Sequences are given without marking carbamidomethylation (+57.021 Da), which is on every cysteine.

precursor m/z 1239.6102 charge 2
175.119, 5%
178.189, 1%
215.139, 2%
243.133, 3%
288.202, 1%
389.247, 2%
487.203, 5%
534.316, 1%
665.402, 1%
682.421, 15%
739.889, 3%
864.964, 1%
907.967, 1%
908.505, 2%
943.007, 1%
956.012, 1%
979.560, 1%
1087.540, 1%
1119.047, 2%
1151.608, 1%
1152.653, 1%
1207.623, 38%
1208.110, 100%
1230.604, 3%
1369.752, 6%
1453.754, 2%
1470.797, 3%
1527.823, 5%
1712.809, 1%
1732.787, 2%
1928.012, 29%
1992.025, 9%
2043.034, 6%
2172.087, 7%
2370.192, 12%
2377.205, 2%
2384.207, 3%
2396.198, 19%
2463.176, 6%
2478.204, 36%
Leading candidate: LEEDISSSM[+15.9949]TNSTAASRPPVTLR
Confidence: 0.90
PTMs: oxidation on M9 | Mass error: -0.4 ppm | Bonds covered: 8 of 22 | Observed mass: 2477.206 Da
Matched peaks: prec at 2478.204 | y19-CH4SO at 1928.012 | y6 at 682.421 | y19 at 1992.025 | y21-CH4SO at 2172.087 | y20-CH4SO at 2043.034 | y13 at 1369.752 | y1 at 175.119 | b4 at 487.203 | b2 at 243.133 | prec-H2O^2 at 1230.604 | y14 at 1470.797 | b17-CH4SO at 1732.787 | a2 at 215.139 | y3 at 389.247 | y6-NH3 at 665.402 | y9-NH3 at 979.560 | y2 at 288.202

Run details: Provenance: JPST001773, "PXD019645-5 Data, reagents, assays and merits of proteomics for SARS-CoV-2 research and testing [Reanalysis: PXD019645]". Proteolysis: trypsin. The instrument was Orbitrap Fusion Lumos.